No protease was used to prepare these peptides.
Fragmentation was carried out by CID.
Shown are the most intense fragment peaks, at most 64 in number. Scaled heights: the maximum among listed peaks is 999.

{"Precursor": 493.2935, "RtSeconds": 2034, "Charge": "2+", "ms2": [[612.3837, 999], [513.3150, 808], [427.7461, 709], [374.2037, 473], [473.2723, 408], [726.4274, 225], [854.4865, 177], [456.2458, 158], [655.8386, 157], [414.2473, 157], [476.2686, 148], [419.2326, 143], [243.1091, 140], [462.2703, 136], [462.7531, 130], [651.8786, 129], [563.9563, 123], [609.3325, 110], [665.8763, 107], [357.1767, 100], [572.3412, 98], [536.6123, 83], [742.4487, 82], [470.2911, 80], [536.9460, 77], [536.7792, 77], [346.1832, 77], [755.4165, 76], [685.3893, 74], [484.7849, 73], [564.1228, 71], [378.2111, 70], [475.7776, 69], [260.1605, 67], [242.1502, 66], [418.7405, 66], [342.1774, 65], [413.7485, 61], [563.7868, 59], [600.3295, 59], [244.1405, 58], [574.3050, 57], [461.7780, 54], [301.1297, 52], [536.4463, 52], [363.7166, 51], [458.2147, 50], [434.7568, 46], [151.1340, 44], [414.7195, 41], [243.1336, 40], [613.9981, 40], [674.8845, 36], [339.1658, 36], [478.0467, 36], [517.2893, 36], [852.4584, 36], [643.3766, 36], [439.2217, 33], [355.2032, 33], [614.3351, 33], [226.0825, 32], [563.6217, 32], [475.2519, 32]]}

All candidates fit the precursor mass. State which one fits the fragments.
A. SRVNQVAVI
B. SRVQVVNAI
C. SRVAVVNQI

Answer: C
The matched b and y ions number 7 for A, 5 for B and 14 for C.

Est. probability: 99%
Assigned peaks: 612.3837 [b6] | 513.3150 [b5] | 427.7461 [b8^2] | 374.2037 [y3] | 473.2723 [y4] | 726.4274 [b7] | 854.4865 [b8] | 456.2458 [y4-NH3] | 414.2473 [b4] | 419.2326 [b8-NH3^2] | 243.1091 [internal-NQ] | 357.1767 [y3-NH3] | 572.3412 [y5] | 742.4487 [y7] | 484.7849 [prec-NH3^2] | 260.1605 [y2] | 242.1502 [y2-H2O] | 418.7405 [b8-H2O^2] | 342.1774 [internal-VNQ] | 244.1405 [b2] | 363.7166 [b7^2] | 243.1336 [y2-NH3] | 643.3766 [y6] | 355.2032 [b7-NH3^2]